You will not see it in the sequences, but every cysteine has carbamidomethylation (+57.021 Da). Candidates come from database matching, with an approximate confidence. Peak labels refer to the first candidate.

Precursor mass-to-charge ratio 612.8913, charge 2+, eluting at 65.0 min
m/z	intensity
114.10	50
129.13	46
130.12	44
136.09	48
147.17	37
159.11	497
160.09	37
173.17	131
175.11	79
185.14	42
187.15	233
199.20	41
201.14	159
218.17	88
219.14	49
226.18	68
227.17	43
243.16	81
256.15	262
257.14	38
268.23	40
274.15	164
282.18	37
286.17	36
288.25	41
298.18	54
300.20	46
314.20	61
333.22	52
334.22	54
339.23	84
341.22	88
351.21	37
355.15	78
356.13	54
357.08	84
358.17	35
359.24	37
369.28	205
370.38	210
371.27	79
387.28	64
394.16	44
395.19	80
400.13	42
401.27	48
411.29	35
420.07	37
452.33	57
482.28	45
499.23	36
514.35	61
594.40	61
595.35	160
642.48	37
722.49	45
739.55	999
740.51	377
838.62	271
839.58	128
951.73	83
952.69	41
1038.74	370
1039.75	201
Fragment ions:
  175.11 y1 +R
  288.25 y2 +L
  401.27 y3 +L
  514.35 y4 +L
  642.48 y5 +Q
  739.55 y6 +P
  370.38 y6 2+
  838.62 y7 +V
  951.73 y8 +I
  1038.74 y9 +S
  187.15 b2 +SV
  274.15 b3 +S
  387.28 b4 +I
  722.49 y6-NH3
  256.15 b3-H2O
  369.28 b4-H2O
  159.11 a2
  359.24 a4
  740.51 y6 13C
  839.58 y7 13C
  952.69 y8 13C
  1039.75 y9 13C
Best match: SVSIVPQLLLR (firm)
Chemical formula: C56H101N15O15; Calculated mass: 1223.7602 Da; Error: +6.4 ppm; Protein: Cilia- and flagella-associated protein 61 N-terminal domain-containing protein (Tb07.27M11.570, Q57WR9); Protein positions: 216-226; Organism: Trypanosoma brucei; Stretches of unproven order: S1-V2

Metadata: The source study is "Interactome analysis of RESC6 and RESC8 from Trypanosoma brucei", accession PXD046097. In terms of species, the sample is from Trypanosoma brucei. The study asks how the organizer protein RESC14 shapes protein interactions within the RNA editing substrate binding complex in Trypanosoma brucei mitochondria. RESC6 and RESC8 were TurboID-tagged in a RESC14 RNAi background, biotinylated mitochondrial proteins were pulled down with streptavidin, and the parental 29-13 cells served as the negative control. The sample: strain: procyclic form 29-13; material: mitochondrial extract; extract: streptavidin pulldown of biotinylated proteins; genotype: RESC8-TurboID, RESC14 RNAi. Protein digestion was performed with trypsin. Which instrument and fragmentation? Orbitrap Fusion Lumos and HCD. Low-resolution MS/MS; allow 0.5 m/z on fragment masses.